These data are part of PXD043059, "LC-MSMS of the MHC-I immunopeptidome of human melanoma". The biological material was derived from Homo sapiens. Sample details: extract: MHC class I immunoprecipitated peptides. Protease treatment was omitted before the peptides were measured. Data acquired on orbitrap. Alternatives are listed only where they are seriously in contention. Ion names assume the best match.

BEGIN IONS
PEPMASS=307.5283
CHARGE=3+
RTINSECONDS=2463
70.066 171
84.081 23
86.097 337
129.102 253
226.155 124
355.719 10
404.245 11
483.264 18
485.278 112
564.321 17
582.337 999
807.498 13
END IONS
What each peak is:
485.278,y5
582.337,y6 +P
355.719,y7++ +K
404.245,y8++ +P
226.155,PK internal
70.066,immonium P
84.081,immonium K-NH3
86.097,immonium L/I
Proposed sequence: LPKPPGRGV [firm, 99%]
Formula: C42H73N13O10
Mass error: +3.0 ppm
From protein: F-box/LRR-repeat protein 6 (FBXL6, Q8N531)
Observed mass: 919.563 Da